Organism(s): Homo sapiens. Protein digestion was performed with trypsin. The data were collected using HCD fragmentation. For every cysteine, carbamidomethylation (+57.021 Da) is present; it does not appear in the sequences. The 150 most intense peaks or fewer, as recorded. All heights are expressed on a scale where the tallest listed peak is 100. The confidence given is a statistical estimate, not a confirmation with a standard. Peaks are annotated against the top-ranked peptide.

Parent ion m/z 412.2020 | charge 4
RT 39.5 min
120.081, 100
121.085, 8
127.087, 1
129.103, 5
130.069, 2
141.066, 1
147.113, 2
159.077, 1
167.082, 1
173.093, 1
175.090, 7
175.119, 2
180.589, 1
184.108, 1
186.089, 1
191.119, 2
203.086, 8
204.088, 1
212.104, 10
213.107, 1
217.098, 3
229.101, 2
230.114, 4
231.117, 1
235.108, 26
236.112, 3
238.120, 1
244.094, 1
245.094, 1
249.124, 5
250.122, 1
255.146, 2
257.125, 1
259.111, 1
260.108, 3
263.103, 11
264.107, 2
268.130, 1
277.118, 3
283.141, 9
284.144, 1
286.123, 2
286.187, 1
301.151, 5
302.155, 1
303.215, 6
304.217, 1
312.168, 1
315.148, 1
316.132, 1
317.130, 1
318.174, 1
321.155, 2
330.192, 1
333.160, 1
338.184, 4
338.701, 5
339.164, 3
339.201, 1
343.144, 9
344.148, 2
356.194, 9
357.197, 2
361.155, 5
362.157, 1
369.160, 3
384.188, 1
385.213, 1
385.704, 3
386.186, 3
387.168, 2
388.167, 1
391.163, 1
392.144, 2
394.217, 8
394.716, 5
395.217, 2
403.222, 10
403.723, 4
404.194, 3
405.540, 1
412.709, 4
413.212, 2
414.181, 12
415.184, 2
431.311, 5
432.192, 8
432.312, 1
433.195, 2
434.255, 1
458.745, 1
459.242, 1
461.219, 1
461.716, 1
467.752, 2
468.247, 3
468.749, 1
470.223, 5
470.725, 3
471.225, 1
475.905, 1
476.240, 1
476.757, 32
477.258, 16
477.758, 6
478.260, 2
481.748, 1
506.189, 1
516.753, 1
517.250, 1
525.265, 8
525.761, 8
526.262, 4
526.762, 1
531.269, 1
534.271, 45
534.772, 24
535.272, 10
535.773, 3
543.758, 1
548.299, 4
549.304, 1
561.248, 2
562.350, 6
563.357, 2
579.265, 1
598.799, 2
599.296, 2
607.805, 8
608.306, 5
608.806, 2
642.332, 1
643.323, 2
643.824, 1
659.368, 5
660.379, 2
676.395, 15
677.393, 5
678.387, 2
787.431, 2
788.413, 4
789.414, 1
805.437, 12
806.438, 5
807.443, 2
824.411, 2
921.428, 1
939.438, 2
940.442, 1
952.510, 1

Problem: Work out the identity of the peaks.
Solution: 147.113 = y1 +K, 303.215 = y2 +R, 431.311 = y3 +K, 562.350 = y4 +M, 676.395 = y5 +N, 338.701 = y5 2+, 805.437 = y6 +E, 403.222 = y6 2+, 952.510 = y7 +F, 476.757 = y7 2+, 318.174 = y7 3+, 534.271 = y8 2+ +D, 607.805 = y9 2+ +F, 405.540 = y9 3+, 643.323 = y10 2+ +A, 203.086 = b2 +MA, 260.108 = b3 +G, 361.155 = b4 +T, 432.192 = b5 +A, 579.265 = b6 +F, 129.103 = y1-H2O, 286.187 = y2-NH3, 659.368 = y5-NH3, 787.431 = y6-H2O, 788.413 = y6-NH3, 394.217 = y6-H2O 2+, 467.752 = y7-H2O 2+, 468.247 = y7-NH3 2+, 525.265 = y8-H2O 2+, 525.761 = y8-NH3 2+, 598.799 = y9-H2O 2+, 343.144 = b4-H2O, 414.181 = b5-H2O, 561.248 = b6-H2O, 175.090 = a2, 333.160 = a4, 141.066 = int(GT-H2O), 159.077 = int(GT), 173.093 = int(TA), 212.104 = int(AGT-H2O), 230.114 = int(AGT), 235.108 = int(FD-CO), 244.094 = int(EN), 249.124 = int(FE-CO), 263.103 = int(FD), 277.118 = int(FE), 301.151 = int(AGTA), 391.163 = int(FEN), 392.144 = int(DFE), 506.189 = int(DFEN), 120.081 = imm. F, 121.085 = imm. F M+1, 204.088 = b2 M+1, 213.107 = int(AGT-H2O) M+1, 231.117 = int(AGT) M+1, 236.112 = int(FD-CO) M+1, 264.107 = int(FD) M+1, 302.155 = int(AGTA) M+1, 304.217 = y2 M+1, 339.201 = y5 2+ M+1, 344.148 = b4-H2O M+1, 362.157 = b4 M+1, 394.716 = y6-H2O 2+ M+1, 395.217 = y6-H2O 2+ M+2, 403.723 = y6 2+ M+1, 415.184 = b5-H2O M+1, 432.312 = y3 M+1, 433.195 = b5 M+1, 468.749 = y7-NH3 2+ M+1, 477.258 = y7 2+ M+1, 477.758 = y7 2+ M+2, 478.260 = y7 2+ M+3, 526.262 = y8-NH3 2+ M+1, 526.762 = y8-NH3 2+ M+2, 534.772 = y8 2+ M+1, 535.272 = y8 2+ M+2, 535.773 = y8 2+ M+3, 563.357 = y4 M+1, 599.296 = y9-H2O 2+ M+1, 608.306 = y9 2+ M+1, 608.806 = y9 2+ M+2, 643.824 = y10 2+ M+1, 677.393 = y5 M+1, 789.414 = y6-NH3 M+1, 806.438 = y6 M+1, 807.443 = y6 M+2

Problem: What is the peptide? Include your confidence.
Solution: MAGTAFDFENMKRK
Certainty: 0.99

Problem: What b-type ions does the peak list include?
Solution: b2, b3, b4, b5 and b6.

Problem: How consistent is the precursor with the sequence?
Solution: m/z (calc) = 412.2011; error = +2.2 ppm.

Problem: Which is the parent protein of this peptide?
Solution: Rab GDP dissociation inhibitor alpha (GDI1, P31150), residues 424 to 437.

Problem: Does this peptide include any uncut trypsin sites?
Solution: Yes, 2: after K12 and R13.